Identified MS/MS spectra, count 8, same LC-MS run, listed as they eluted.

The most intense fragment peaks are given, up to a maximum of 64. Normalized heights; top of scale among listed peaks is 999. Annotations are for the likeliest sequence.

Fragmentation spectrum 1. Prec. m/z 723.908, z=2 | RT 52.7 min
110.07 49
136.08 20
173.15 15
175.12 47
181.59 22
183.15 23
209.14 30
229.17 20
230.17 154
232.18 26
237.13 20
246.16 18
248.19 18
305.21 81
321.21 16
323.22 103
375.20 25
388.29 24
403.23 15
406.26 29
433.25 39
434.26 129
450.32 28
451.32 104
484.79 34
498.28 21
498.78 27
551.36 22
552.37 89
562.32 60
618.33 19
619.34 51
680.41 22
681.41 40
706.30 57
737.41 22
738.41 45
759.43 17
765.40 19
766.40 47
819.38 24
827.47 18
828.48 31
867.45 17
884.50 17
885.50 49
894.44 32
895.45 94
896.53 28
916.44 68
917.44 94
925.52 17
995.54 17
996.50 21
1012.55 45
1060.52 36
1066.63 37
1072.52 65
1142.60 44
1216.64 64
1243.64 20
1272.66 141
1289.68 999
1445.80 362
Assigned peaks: 305.21 is cleaved tag, 406.26 is a1, 434.26 is b1, 451.32 is y1, 552.37 is y2, 562.32 is b2, 619.34 is b3, 681.41 is y3, 738.41 is a4, 766.40 is b4, 828.48 is y4, 867.45 is a5, 885.50 is y5, 895.45 is b5, 995.54 is y6-H2O, 996.50 is b6
Ranking:
- (+304.21)-EQGFETK(+304.21): confident
Protein: Adenosine kinase (Adk, P55264); Taxon: Mus musculus; Precursor neutral mass: 1445.801 Da
Further peaks fit a co-eluting peptide: (+304.21)-HVSPAGAAVGVPLSEDEAR [z=3] - 175.12 is y1, 246.16 is y2, 375.20 is y3, 706.30 is y6, 819.38 is y7, 916.44 is y8, 1072.52 is y10

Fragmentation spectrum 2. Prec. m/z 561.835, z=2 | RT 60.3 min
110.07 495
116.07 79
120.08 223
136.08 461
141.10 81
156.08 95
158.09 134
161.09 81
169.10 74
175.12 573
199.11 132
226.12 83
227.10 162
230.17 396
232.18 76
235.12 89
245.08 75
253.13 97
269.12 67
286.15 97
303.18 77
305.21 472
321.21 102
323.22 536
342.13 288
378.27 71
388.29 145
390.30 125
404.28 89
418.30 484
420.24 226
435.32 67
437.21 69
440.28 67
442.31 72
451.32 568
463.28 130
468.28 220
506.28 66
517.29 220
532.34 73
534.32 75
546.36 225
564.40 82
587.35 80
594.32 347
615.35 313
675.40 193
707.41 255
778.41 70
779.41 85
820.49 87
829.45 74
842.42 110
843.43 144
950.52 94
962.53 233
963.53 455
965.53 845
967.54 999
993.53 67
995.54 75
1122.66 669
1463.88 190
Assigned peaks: 158.09 is y1-NH3, 175.12 is y1, 286.15 is y2-NH3, 303.18 is y2, 305.21 is cleaved tag, 463.28 is b2, 594.32 is b3, 707.41 is b4, 820.49 is b5, 1122.66 is prec
Ranking:
- (+304.21)-SAMILQR: probable
Precursor neutral mass: 1121.655 Da

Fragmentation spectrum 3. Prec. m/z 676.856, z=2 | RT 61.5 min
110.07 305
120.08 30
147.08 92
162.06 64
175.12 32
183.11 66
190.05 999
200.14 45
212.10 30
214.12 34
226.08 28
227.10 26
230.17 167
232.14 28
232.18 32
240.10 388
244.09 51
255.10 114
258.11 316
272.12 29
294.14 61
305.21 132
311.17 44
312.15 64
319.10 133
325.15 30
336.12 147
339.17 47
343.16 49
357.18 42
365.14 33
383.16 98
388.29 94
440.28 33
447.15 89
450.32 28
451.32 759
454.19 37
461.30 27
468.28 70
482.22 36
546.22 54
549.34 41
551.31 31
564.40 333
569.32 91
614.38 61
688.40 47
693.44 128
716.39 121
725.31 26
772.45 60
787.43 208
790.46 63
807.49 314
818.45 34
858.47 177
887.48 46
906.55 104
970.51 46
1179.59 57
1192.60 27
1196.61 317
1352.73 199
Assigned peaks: 162.06 is a1, 190.05 is b1, 214.12 is internal VN, 226.08 is internal NE-H2O, 240.10 is internal EQ-H2O, 244.09 is internal NE, 255.10 is b2-CH4SO, 258.11 is internal EQ, 305.21 is cleaved tag, 319.10 is b2, 325.15 is internal VNE-H2O, 339.17 is internal EQV-H2O, 343.16 is internal VNE, 357.18 is internal EQV, 383.16 is b3-CH4SO, 447.15 is b3, 451.32 is y1, 482.22 is b4-CH4SO, 546.22 is b4, 564.40 is y2, 693.44 is y3, 725.31 is b6-CH4SO, 790.46 is y4-NH3, 807.49 is y4, 906.55 is y5
Ranking:
- (+42.01)-M(+15.99)EQVNELK(+304.21): confident
Protein: Stress-induced-phosphoprotein 1 (Stip1, Q60864); Taxon: Mus musculus; Precursor neutral mass: 1351.697 Da

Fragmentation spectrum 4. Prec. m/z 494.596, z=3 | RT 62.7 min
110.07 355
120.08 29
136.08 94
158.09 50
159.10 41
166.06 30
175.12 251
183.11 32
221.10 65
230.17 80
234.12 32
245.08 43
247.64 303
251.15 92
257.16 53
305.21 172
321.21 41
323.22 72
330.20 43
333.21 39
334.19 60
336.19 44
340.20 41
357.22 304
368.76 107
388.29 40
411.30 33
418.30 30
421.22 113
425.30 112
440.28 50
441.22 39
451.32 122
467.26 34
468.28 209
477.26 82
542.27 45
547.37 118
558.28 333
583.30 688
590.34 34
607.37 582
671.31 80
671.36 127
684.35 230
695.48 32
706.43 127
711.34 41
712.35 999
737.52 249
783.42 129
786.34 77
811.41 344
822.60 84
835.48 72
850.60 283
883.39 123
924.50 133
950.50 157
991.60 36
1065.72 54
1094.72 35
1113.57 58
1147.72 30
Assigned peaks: 110.07 is imm H, 136.08 is imm Y, 158.09 is y1-NH3, 175.12 is y1, 245.08 is internal DE, 251.15 is internal LH, 257.16 is y2-NH3, 305.21 is cleaved tag, 336.19 is y5²⁺, 357.22 is y3-CH4SO, 421.22 is y3, 440.28 is a1, 468.28 is b1, 558.28 is y4, 583.30 is b2, 607.37 is y5-CH4SO, 671.36 is y5, 684.35 is a3, 706.43 is y6-CH4SO, 712.35 is b3, 783.42 is a4, 811.41 is b4, 835.48 is y7-CH4SO, 924.50 is b5, 950.50 is y8-CH4SO
Ranking:
- (+304.21)-YDEVLHM(+15.99)VR: confident
Protein: Coatomer subunit alpha (Copa, Q8CIE6); Taxon: Mus musculus; Precursor neutral mass: 1480.766 Da
Further peaks fit a co-eluting peptide: (+304.21)-K(+304.21)LPFPDETHER [z=4] - 441.22 is y3, 542.27 is y4, 671.31 is y5, 786.34 is y6, 850.60 is b2, 883.39 is y7, 1094.72 is b4

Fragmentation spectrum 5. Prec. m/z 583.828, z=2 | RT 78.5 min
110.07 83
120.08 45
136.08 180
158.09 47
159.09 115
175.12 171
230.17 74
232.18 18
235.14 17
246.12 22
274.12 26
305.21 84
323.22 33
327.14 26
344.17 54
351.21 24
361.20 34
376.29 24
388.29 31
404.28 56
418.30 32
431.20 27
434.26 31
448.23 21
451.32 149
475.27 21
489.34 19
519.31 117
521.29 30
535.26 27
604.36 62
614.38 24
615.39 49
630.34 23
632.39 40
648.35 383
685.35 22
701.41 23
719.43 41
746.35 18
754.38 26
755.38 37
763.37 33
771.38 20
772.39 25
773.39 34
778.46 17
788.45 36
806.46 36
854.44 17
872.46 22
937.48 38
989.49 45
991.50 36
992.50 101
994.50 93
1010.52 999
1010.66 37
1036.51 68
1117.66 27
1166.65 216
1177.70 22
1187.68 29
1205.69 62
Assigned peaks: 158.09 is y1-NH3, 159.09 is imm W, 175.12 is y1, 305.21 is cleaved tag, 344.17 is y2-NH3, 361.20 is y2, 376.29 is a1, 404.28 is b1, 431.20 is y3-NH3, 448.23 is y3, 519.31 is b2, 535.26 is y4, 614.38 is b3-H2O, 630.34 is y5-H2O, 632.39 is b3, 648.35 is y5, 701.41 is b4-H2O, 719.43 is b4, 746.35 is y6-NH3, 763.37 is y6, 778.46 is a5, 788.45 is b5-H2O, 806.46 is b5, 1166.65 is prec
Ranking:
- (+304.21)-VDLSSWR: confident
Protein: Guanine nucleotide-binding protein-like 1 (Gnl1, P36916); Taxon: Mus musculus; Precursor neutral mass: 1165.641 Da

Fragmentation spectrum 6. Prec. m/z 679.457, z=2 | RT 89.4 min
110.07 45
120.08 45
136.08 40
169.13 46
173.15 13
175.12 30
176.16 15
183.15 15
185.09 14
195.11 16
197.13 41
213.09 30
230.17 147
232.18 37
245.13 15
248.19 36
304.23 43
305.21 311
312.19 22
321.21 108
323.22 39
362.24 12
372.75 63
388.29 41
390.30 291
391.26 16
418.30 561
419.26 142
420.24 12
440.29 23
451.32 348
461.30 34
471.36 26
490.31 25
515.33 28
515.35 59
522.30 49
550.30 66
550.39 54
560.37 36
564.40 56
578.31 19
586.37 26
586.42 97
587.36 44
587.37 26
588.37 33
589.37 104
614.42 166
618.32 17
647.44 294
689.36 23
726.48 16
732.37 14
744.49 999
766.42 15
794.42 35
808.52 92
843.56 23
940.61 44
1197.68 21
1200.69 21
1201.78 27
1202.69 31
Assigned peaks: 169.13 is internal PV-CO, 195.11 is internal PP, 197.13 is internal PV, 305.21 is cleaved tag, 372.75 is y4²⁺, 390.30 is a1, 418.30 is b1, 451.32 is y1, 515.35 is b2, 550.39 is y2, 586.42 is a3, 614.42 is b3, 647.44 is y3, 726.48 is y4-H2O, 744.49 is y4, 808.52 is b5, 843.56 is y5, 940.61 is y6
Ranking:
- (+304.21)-LPVPPVK(+304.21): confident
Protein: MKI67 FHA domain-interacting nucleolar phosphoprotein (Nifk, Q91VE6); Taxon: Mus musculus; Precursor neutral mass: 1356.899 Da

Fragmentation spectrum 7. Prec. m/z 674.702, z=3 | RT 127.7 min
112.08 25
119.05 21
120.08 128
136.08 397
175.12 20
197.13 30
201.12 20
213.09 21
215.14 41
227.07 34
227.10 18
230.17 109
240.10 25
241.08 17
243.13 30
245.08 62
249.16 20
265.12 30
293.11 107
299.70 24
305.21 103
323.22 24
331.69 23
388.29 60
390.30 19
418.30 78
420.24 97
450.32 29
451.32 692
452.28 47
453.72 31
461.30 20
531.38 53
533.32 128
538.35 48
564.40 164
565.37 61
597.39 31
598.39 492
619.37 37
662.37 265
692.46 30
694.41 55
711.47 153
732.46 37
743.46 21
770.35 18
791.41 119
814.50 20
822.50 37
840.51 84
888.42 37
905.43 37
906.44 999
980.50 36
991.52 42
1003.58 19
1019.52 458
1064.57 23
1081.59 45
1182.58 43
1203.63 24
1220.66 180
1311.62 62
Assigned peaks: 120.08 is imm F, 136.08 is imm Y, 215.14 is internal LE-CO, 227.07 is internal ED-H2O, 243.13 is internal LE, 245.08 is internal ED, 265.12 is internal YE-CO, 293.11 is internal YE, 299.70 is y2²⁺, 305.21 is cleaved tag, 420.24 is b1, 451.32 is y1, 533.32 is b2, 598.39 is y2, 662.37 is b3, 711.47 is y3, 791.41 is b4, 822.50 is y4-H2O, 840.51 is y4, 888.42 is b5-H2O, 906.44 is b5, 991.52 is a6, 1003.58 is y5, 1019.52 is b6, 1182.58 is b7, 1311.62 is b8
Ranking:
- (+304.21)-DLEEDLYELFK(+304.21): confident
Protein: Phosphatidylinositol 4-kinase type 2-alpha (Pi4k2a, Q2TBE6); Taxon: Mus musculus; Precursor neutral mass: 2021.084 Da

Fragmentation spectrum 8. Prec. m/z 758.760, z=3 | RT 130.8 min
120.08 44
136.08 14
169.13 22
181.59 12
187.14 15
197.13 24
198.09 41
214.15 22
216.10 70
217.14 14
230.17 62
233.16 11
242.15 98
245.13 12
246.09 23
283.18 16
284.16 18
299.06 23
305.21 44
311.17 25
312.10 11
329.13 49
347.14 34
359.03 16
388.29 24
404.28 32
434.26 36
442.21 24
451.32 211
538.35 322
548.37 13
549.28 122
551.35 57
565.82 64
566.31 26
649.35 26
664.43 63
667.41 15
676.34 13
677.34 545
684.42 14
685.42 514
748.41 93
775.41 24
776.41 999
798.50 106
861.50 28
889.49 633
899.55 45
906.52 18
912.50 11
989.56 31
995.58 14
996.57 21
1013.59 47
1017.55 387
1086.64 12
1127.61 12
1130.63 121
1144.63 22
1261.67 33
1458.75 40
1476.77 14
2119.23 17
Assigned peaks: 120.08 is imm F, 198.09 is internal NT-H2O, 214.15 is internal IQ-CO, 216.10 is internal NT, 217.14 is internal LM-CO, 242.15 is internal IQ, 245.13 is internal LM, 246.09 is internal MN, 305.21 is cleaved tag, 329.13 is internal MNT-H2O, 347.14 is internal MNT, 434.26 is b1, 451.32 is y1, 538.35 is y2, 549.28 is b2, 649.35 is a3, 667.41 is y3-H2O, 677.34 is b3, 685.42 is y3, 748.41 is a4, 776.41 is b4, 798.50 is y4, 861.50 is a5, 889.49 is b5, 899.55 is y5, 912.50 is y13-NH3²⁺, 989.56 is a6, 995.58 is y6-H2O, 996.57 is y6-NH3, 1013.59 is y6, 1017.55 is b6, 1127.61 is y7-NH3, 1130.63 is b7, 1144.63 is y7, 1261.67 is b8, 1458.75 is b10-H2O, 1476.77 is b10
Ranking:
- (+304.21)-EDQVIQLMNTIFSK(+304.21): confident
Protein: Dolichyl-diphosphooligosaccharide--protein glycosyltransferase subunit 2 (Rpn2, Q9DBG6); Taxon: Mus musculus; Precursor neutral mass: 2273.258 Da

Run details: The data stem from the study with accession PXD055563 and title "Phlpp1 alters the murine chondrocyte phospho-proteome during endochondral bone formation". Sampled organism(s): Mus musculus. Conditions of this sample: material: chondrocytes; extract: total protein (unenriched); fraction: 09. Protease used: trypsin. Source instrument: Orbitrap Fusion Lumos.